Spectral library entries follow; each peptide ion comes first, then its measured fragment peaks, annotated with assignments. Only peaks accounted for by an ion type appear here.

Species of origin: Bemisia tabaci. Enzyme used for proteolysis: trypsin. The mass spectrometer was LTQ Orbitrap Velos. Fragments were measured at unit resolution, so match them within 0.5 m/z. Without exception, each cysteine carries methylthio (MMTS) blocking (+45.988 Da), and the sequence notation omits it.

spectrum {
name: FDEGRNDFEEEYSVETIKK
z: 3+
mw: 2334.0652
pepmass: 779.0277
#Peak m/z,intensity,ion
484.50,184,y8++
489.35,123,y4
539.90,135,y9-H2O++ or y13+++
548.70,70,y9++
555.87,92,b9++
600.35,53,y5-H2O
604.37,78,y10-H2O++
613.37,140,y10++
618.34,194,y5
620.33,162,b10++
684.83,254,b11++
691.90,999,y17+++
717.42,231,y6
718.47,93,y6 isotope
751.52,139,y12++
766.21,63,b12++
804.42,477,y7
805.41,212,y7 isotope
834.30,183,b7
835.30,75,b7 isotope
963.43,89,b8-H2O or y16-H2O++
967.41,413,y8
968.43,217,y8 isotope
972.53,126,y16++
974.41,125,b16++
981.26,85,b8
982.30,65,b8 isotope
1037.06,119,y17++
1094.40,83,y18++
1096.40,170,y9
1097.47,75,y9 isotope
1110.33,121,b9
1225.49,66,y10
1239.24,99,b10
1240.34,60,b10 isotope
1368.34,110,b11
1369.32,92,b11 isotope
}
Match confidence: firm